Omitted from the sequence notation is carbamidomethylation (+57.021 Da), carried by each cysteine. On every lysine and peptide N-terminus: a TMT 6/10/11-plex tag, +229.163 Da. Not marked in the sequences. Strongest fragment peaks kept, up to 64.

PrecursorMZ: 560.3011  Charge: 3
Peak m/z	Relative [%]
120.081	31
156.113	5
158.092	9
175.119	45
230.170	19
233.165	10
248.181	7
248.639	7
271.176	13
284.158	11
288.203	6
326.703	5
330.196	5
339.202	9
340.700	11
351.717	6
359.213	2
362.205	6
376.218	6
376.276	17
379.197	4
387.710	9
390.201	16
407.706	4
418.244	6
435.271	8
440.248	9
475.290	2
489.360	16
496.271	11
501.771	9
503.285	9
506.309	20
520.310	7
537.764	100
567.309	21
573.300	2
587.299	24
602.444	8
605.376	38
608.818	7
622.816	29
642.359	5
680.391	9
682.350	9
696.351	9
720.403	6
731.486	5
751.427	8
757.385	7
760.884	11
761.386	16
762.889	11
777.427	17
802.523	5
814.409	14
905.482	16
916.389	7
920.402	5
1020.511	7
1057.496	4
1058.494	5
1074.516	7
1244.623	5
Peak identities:
m/z 175.12: y(1) +R
m/z 288.20: y(2) +I
m/z 435.27: y(3) +F
m/z 506.31: y(4) +A
m/z 605.38: y(5) +V
m/z 720.40: y(6) +D
m/z 777.43: y(7) +G
m/z 905.48: y(9) +GA
m/z 1020.51: y(10) +D
m/z 390.20: b(1) +C
m/z 503.29: b(2) +L
m/z 330.20: b(3)(2+) +R
m/z 387.71: b(4)(2+) +D
m/z 1074.52: b(8)
m/z 537.76: b(8)(2+)
m/z 587.30: b(9)(2+) +V
m/z 1244.62: b(10) +A
m/z 622.82: b(10)(2+)
m/z 696.35: b(11)(2+) +F
m/z 158.09: y(1)-NH3
m/z 271.18: y(2)-NH3
m/z 418.24: y(3)-NH3
m/z 642.36: b(3)-NH3
m/z 757.39: b(4)-NH3
m/z 379.20: b(4)-NH3(2+)
m/z 814.41: b(5)-NH3
m/z 407.71: b(5)-NH3(2+)
m/z 1057.50: b(8)-NH3
m/z 362.21: a(1)
m/z 475.29: a(2)
m/z 120.08: imm(F)
m/z 230.17: intact tag
m/z 1058.49: b(8)-NH3 M+1
Top candidate: CLRDGAGDVAFIR
Conf.: 99%
Mods: only the fixed ones
Mass error: -0.5 ppm
Matched intensity: 65%
Backbone bonds with an ion: 11 of 12
From protein: Lactotransferrin (LTF, P02788)
Measured neutral mass: 1677.881 Da
Likely also present: EHALAQAELLK/3 at m/z 561.01, with y(1) 376.28, y(2) 489.36, b(2) 496.27, b(3) 567.31, y(3) 602.44, b(4) 680.39, y(4) 731.49, b(5) 751.43, y(5) 802.52

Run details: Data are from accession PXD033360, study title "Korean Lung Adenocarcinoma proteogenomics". Sample origin: Homo sapiens. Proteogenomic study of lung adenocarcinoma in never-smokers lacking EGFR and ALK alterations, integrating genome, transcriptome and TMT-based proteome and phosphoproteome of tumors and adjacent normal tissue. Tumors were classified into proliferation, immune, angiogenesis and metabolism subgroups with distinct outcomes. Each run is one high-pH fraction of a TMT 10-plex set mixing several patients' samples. Sample conditions: material: lung tissue; clinical group: never-smoker lung adenocarcinoma without EGFR or ALK alteration; extract: tryptic peptides, high-pH reversed-phase fraction, global proteome; fraction: 15. Protease: trypsin. Mass spectrometer Q Exactive, fragmentation HCD.